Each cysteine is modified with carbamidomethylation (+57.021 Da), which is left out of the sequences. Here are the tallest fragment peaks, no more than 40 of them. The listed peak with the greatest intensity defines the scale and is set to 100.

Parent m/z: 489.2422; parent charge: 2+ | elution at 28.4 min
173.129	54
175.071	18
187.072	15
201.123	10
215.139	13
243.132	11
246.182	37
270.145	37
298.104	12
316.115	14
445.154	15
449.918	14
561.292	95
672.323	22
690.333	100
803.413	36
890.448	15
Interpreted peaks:
  246.18 y2
  561.29 y5
  690.33 y6
  803.41 y7
  890.45 y8
  175.07 b2
  672.32 y6-H2O
  270.15 b3-H2O
  173.13 int SI-CO
  187.07 int EG
  201.12 int SI
  215.14 int IE-CO
  243.13 int IE
  298.10 int EGE-H2O
  316.12 int EGE
  445.15 int EGEE
Candidates:
  SSIEGEEVK - very strong, 99%
Mods: none | Molecular formula: C40H68N10O18 | Monoisotopic mass: 976.4713 Da | Matched intensity: 97% | Bonds covered: 5 of 8 | Observed mass: 976.470 Da

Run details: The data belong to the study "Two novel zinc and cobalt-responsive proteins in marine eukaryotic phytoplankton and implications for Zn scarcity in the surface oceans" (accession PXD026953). Conditions of this sample: organism: Thalassiosira pseudonana; strain: CCMP1335; material: whole cells; treatment: cobalt added (no zinc); time: log phase; medium: EDTA-buffered trace metal seawater medium. The proteins had been digested by trypsin. Data acquired on Q Exactive.